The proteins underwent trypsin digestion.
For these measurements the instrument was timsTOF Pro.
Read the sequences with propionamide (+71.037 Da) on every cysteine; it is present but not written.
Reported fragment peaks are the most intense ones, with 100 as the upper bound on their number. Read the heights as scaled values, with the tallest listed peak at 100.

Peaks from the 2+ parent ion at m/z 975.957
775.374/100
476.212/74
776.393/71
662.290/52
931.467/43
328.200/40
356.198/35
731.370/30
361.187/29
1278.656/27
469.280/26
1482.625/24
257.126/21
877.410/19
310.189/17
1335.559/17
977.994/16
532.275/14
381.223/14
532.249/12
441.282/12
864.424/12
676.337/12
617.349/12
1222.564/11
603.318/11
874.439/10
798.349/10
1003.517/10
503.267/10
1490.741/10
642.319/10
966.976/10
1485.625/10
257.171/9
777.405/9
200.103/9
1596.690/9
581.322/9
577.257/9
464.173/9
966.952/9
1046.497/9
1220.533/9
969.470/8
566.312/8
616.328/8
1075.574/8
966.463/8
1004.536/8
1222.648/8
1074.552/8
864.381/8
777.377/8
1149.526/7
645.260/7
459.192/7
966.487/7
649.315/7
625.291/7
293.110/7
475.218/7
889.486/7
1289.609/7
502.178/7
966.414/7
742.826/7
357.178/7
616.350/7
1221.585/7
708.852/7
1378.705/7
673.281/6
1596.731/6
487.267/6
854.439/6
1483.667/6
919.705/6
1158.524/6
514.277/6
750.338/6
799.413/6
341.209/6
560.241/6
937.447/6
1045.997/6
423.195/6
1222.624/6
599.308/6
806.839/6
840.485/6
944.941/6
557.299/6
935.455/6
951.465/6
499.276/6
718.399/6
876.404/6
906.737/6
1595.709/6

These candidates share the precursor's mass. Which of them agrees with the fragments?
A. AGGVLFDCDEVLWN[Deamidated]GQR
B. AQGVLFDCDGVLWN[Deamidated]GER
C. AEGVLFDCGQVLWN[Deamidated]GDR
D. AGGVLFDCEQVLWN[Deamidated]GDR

Answer B: AQGVLFDCDGVLWN[Deamidated]GER.

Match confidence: almost certain, 98%
Assignments: 361.19 (y_3), 476.21 (y_4), 662.29 (y_5), 775.37 (y_6), 874.44 (y_7), 931.47 (y_8), 1046.50 (y_9), 1220.53 (y_10), 1335.56 (y_11), 1482.63 (y_12), 1595.71 (y_13), 798.35 (y_13 2+), 876.40 (y_15 2+), 200.10 (b_2), 257.13 (b_3), 356.20 (b_4), 469.28 (b_5), 616.35 (b_6), 731.37 (b_7), 1289.61 (b_12), 459.19 (y_4-NH3), 645.26 (y_5-NH3), 599.31 (b_6-NH3), 1158.52 (b_11-H2O), 328.20 (a_4), 441.28 (a_5), 966.95 (parent-H2O 2+)